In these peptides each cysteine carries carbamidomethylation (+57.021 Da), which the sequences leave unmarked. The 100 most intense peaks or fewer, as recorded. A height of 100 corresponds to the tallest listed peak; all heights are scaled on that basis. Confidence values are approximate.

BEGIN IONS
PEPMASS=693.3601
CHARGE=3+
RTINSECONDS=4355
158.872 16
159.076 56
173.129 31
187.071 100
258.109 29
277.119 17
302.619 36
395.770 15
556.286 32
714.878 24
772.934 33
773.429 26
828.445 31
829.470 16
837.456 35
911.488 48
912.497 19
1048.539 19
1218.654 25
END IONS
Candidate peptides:
  DAAFEVQVGIHELLGHGTGK (90%)
Theoretical neutral mass: 2077.0593 Da
Mass error: -0.4 ppm
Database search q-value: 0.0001
From protein: Dipeptidyl peptidase 3 (ASPBRDRAFT_44409, A0A1L9UIK4)
Stretches of unproven order: D1-A2, V6-V8, G9-I10, E12-L14, G15-K20
Assignments:
ion	m/z
y6	556.29
y9	911.49
y10	1048.54
y12	1218.65
y15²⁺	772.93
y16²⁺	837.46
b2	187.07
b3	258.11
y14-NH3²⁺	714.88
y16-H2O²⁺	828.45
a2	159.08
internal FE	277.12
y9 isotope	912.50

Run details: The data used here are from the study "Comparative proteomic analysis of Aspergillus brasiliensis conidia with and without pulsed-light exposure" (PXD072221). The specimen is from Aspergillus brasiliensis CBS 101740. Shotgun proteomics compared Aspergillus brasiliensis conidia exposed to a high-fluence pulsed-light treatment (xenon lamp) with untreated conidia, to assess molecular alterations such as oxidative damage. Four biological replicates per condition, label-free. Sample conditions: strain: CBS 101740; material: conidia; treatment: untreated control; dose: 0 J/cm2. Protease used: trypsin. Spectrometer: Q Exactive HF.